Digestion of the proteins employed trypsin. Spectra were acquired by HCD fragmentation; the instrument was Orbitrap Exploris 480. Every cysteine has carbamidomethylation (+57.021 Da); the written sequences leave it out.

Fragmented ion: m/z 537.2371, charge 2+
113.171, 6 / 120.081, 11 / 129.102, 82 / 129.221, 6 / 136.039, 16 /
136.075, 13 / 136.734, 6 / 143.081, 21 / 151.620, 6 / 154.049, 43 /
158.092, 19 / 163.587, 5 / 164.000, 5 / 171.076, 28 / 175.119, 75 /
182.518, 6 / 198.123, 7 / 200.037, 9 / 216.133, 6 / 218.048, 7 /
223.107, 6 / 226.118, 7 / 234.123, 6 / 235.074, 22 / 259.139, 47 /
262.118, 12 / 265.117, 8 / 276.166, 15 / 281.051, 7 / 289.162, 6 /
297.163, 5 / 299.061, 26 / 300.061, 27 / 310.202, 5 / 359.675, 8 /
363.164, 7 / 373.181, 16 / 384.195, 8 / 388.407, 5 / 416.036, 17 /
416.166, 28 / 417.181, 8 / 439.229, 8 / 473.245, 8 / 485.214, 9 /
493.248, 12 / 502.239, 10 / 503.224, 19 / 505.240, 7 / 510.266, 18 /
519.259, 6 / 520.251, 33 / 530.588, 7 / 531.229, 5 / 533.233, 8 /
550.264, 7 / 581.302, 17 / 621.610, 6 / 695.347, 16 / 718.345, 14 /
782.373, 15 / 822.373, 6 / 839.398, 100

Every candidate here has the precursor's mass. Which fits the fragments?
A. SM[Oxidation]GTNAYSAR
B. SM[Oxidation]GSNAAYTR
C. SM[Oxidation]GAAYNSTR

B
b and y ions matched to peaks: 4 for A, 9 for B and 5 for C.

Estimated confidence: very strong, 99%
Assignments: 175.119 -> y1+ | 276.166 -> y2+ | 439.229 -> y3+ | 510.266 -> y4+ | 581.302 -> y5+ | 695.347 -> y6+ | 782.373 -> y7+ | 839.398 -> y8+ | 235.074 -> b2+ | 158.092 -> y1-NH3+ | 259.139 -> y2-NH3+ | 822.373 -> y8-NH3+ | 171.076 -> b2-CH4SO+ | 505.240 -> precursor-CH4SO++ | 136.075 -> Y immonium